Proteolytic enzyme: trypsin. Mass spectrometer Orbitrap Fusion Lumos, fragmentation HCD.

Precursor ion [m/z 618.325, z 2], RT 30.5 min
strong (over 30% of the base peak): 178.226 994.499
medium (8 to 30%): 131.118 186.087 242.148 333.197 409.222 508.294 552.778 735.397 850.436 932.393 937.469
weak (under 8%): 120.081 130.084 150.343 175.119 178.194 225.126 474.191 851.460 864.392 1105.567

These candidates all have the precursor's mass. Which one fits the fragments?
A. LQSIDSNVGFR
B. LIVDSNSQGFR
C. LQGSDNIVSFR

Option C: LQGSDNIVSFR.

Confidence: very strong, 99%
Matched peaks:
m/z 175.119: y1
m/z 409.222: y3
m/z 508.294: y4
m/z 850.436: y7
m/z 937.469: y8
m/z 994.499: y9
m/z 242.148: b2
m/z 552.778: y10-H2O(2+)
m/z 225.126: b2-NH3
m/z 186.087: int. QG
m/z 120.081: immonium F